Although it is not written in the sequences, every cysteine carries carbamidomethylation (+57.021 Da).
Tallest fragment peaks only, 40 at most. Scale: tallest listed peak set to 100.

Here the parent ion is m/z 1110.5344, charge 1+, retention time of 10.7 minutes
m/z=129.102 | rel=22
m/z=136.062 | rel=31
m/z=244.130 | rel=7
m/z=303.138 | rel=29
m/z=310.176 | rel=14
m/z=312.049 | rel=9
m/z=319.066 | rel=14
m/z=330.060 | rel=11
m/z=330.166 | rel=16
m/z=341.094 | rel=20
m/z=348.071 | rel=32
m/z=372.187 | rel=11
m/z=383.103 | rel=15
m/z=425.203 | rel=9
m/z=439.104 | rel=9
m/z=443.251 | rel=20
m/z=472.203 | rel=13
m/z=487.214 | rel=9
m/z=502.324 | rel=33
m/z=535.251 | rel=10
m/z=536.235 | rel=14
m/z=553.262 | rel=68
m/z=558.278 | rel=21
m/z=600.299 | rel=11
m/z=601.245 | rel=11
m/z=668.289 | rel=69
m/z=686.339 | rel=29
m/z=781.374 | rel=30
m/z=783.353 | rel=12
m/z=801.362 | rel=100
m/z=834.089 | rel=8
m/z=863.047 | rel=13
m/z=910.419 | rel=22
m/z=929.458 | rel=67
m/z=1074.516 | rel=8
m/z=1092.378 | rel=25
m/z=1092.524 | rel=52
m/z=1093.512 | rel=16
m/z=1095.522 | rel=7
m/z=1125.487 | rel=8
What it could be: {"VTEIDQDKY": "99%"}
Error: +2.8 ppm
Explained intensity: 66%
From protein: Filamin-A (FLNA, P21333)
Protein positions: 2380-2388
Protein's organism: Homo sapiens
Observed mass: 1109.527 Da
Residues the ladder does not order: V1-T2
Peak assignments: 244.13 = int. DK, 310.18 = y2, 330.17 = b3, 372.19 = int. QDK, 425.20 = y3, 443.25 = b4, 472.20 = int. IDQD, 487.21 = int. DQDK, 535.25 = y4-H2O, 536.24 = y4-NH3, 553.26 = y4, 558.28 = b5, 668.29 = y5, 686.34 = b6, 781.37 = y6, 783.35 = b7-H2O, 801.36 = b7, 910.42 = y7, 929.46 = b8, 1092.52 = prec-H2O, 1093.51 = prec-NH3

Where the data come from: The sample under study is from Homo sapiens. Experimental condition: strain: A375; material: melanoma cells; genotype: wild type; extract: MHC class I immunopeptides (mild acid elution); method: Orbitrap Astral, data dependent acquisition. Digestion protocol: none (no protease). The experiment used HCD for fragmentation.